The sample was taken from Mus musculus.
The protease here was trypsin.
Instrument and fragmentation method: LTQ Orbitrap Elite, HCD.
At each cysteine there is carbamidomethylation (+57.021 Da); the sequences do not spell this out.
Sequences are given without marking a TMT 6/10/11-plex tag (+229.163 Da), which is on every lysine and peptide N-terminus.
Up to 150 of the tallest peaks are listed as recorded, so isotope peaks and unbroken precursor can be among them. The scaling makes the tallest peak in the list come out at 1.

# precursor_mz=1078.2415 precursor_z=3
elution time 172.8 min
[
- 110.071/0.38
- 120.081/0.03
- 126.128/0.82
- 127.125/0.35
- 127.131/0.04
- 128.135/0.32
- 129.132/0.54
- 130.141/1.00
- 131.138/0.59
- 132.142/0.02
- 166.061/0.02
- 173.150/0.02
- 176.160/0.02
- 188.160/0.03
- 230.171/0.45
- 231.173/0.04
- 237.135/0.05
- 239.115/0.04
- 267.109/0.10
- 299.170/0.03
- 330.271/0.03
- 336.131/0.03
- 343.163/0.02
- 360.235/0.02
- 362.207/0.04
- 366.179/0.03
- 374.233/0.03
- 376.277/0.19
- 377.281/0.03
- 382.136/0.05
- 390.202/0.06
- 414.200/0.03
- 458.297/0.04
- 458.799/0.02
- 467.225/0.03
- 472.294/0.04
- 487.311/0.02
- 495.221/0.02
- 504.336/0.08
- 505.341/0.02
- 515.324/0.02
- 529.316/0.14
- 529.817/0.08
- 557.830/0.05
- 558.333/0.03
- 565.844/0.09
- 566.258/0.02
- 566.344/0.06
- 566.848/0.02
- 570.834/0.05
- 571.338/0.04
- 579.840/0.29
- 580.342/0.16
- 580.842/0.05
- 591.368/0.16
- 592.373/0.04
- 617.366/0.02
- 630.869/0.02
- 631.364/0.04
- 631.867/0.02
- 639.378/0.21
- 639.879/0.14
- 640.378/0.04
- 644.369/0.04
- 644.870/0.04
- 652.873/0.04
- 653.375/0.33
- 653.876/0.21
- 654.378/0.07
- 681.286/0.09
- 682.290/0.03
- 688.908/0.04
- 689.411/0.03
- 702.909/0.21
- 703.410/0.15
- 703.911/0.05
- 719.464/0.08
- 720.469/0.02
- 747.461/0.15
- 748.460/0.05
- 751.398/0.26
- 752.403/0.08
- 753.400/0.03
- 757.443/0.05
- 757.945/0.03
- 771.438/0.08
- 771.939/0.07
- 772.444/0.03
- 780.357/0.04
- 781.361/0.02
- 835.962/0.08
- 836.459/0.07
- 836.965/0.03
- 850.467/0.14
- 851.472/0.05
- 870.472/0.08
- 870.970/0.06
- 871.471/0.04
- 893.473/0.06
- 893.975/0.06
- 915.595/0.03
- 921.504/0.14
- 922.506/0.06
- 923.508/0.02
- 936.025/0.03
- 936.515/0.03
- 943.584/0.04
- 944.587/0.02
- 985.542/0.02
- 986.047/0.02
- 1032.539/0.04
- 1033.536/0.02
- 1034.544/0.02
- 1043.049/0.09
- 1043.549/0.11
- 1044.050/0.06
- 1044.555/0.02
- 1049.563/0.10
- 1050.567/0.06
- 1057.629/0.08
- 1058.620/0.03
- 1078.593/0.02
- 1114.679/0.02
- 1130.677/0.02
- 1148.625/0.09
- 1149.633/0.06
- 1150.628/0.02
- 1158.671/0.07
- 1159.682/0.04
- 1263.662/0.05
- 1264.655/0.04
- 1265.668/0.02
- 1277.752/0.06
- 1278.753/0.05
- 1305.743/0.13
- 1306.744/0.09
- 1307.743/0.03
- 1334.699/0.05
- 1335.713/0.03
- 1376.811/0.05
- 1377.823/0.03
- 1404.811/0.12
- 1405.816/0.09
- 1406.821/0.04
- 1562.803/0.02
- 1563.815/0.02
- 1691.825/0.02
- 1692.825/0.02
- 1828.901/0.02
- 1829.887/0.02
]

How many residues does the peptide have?
The peptide is 22 residues long.

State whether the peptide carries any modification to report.
Yes, list formylation on S11.

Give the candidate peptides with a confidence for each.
{"CKPVNTFVHES[Formyl]LADVQAVCSQK": "probable, 90%"}

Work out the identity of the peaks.
y1: 376.277
y2: 504.336
y3: 591.368
y4: 751.398
y5: 850.467
y6: 921.504
y7: 1049.563
y8: 1148.625
y9: 1263.662
y10: 1334.699
y12: 1562.803
y14: 1828.901
b1: 390.202
b2: 747.461
b2^2: 374.233
b4: 943.584
b4^2: 472.294
b5: 1057.629
b5^2: 529.316
b6: 1158.671
b6^2: 579.840
b7: 1305.743
b7^2: 653.375
b8: 1404.811
b8^2: 702.909
b9^2: 771.438
b10^2: 835.962
b11^2: 893.473
b13^2: 985.542
b14^2: 1043.049
y2-NH3: 487.311
y7-NH3: 1032.539
b6-H2O^2: 570.834
b7-H2O^2: 644.369
a1: 362.207
a2: 719.464
a6: 1130.677
a7: 1277.752
a8: 1376.811
internal VH: 237.135
internal HE-CO: 239.115
internal HE: 267.109
internal VQA: 299.170
internal DVQ: 343.163
internal VHE: 366.179
internal HES[Formyl]: 382.136
internal ADVQ: 414.200
internal HES[Formyl]L: 495.221
Imm-H: 110.071
Imm-F: 120.081
whole tag: 230.171
tag reporter: 126.128
tag reporter: 127.125
tag reporter: 127.131
tag reporter: 128.135
tag reporter: 129.132
tag reporter: 130.141
tag reporter: 131.138
tag reporter 13C: 132.142
whole tag 13C: 231.173
y1 13C: 377.281
y2 13C: 505.341
b5^2 13C: 529.817
b6-H2O^2 13C: 571.338
b6^2 13C: 580.342
b6^2 13C2: 580.842
y3 13C: 592.373
b7-H2O^2 13C: 644.870
b7^2 13C: 653.876
b7^2 13C2: 654.378
b8^2 13C: 703.410
b8^2 13C2: 703.911
a2 13C: 720.469
b2 13C: 748.460
y4 13C: 752.403
y4 13C2: 753.400
b9^2 13C: 771.939
b9^2 13C2: 772.444
b10^2 13C: 836.459
b10^2 13C2: 836.965
y5 13C: 851.472
b11^2 13C: 893.975
y6 13C: 922.506
y6 13C2: 923.508
b4 13C: 944.587
b13^2 13C: 986.047
y7-NH3 13C: 1033.536
y7-NH3 13C2: 1034.544
b14^2 13C: 1043.549
b14^2 13C2: 1044.050
b14^2 13C3: 1044.555
y7 13C: 1050.567
y8 13C: 1149.633
y8 13C2: 1150.628
b6 13C: 1159.682
y9 13C: 1264.655
y9 13C2: 1265.668
a7 13C: 1278.753
b7 13C: 1306.744
b7 13C2: 1307.743
y10 13C: 1335.713
a8 13C: 1377.823
b8 13C: 1405.816
b8 13C2: 1406.821
y12 13C: 1563.815

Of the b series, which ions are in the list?
b1, b2, b4, b5, b6, b7, b8, b9, b10, b11, b13 and b14.